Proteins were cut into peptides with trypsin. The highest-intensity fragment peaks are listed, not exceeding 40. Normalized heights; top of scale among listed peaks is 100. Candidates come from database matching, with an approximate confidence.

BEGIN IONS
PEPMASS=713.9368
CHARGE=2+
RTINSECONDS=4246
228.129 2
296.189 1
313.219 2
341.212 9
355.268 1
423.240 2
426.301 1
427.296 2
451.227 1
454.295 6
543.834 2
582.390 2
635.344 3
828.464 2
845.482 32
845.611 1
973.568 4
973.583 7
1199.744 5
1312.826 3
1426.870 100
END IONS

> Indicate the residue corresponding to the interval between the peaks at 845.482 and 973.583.
A residue mass of 128.095, that of lysine (K), matches the observed gap of 128.101.

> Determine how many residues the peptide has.
13 amino acid residues.

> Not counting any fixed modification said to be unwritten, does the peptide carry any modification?
No, there is none to report.

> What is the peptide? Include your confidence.
- GGILLKPLAIFER, 99%

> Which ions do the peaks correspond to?
- y3, 451.227
- y5, 635.344
- y7, 845.482
- y7(2+), 423.240
- y8, 973.583
- y9(2+), 543.834
- y10, 1199.744
- y11, 1312.826
- b3, 228.129
- b4, 341.212
- b5, 454.295
- b6, 582.390
- y7-NH3, 828.464
- a4, 313.219
- precursor, 1426.870
- internal LLK, 355.268

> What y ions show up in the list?
y3, y5, y7, y8, y9, y10 and y11.

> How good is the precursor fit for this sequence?
Calculated m/z 713.9427 implies an error of -8.2 ppm.

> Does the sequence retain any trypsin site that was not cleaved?
No missed sites.

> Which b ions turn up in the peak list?
b3, b4, b5 and b6.